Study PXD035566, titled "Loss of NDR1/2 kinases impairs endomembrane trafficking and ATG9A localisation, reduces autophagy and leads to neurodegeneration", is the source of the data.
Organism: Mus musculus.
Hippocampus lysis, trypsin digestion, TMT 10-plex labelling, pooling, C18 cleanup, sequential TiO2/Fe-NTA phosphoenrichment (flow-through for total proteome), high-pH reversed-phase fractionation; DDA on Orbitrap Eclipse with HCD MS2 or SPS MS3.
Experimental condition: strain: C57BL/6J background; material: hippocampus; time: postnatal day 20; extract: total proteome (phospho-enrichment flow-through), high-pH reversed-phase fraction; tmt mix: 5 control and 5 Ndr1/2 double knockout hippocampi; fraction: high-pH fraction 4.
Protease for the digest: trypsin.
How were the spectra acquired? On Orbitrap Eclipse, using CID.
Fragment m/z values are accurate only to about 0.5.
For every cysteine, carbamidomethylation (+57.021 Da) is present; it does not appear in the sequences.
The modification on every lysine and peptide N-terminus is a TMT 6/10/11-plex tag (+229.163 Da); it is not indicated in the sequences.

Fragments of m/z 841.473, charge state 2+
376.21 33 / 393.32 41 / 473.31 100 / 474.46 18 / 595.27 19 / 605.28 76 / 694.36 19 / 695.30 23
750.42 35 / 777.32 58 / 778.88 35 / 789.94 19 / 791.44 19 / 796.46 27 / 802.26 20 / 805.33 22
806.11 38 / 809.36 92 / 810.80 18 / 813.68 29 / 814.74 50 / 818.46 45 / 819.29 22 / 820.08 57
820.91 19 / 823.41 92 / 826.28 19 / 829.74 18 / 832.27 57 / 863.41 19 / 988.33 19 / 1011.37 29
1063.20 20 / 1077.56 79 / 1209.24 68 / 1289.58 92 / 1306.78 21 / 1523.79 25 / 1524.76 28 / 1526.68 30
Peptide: YPDTLLGSTEK, probability 99%
Molecular formula: C70[13C]8H126N14[15N]2O24
Calculated monoisotopic mass: 1680.9340 Da
Bonds covered: 5 of 10
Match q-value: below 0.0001
From protein: A-type voltage-gated potassium channel KCND3 (Kcnd3, Q9Z0V1)
Taxon: Mus musculus
Residues the ladder does not order: P2-D3, T4-L5, G7-E10
Assigned peaks:
376.21: y1
750.42: y5
863.41: y6
1077.56: y8
1289.58: y10
393.32: b1
605.28: b3
1306.78: b10
791.44: a5
832.27: parent-H2O^2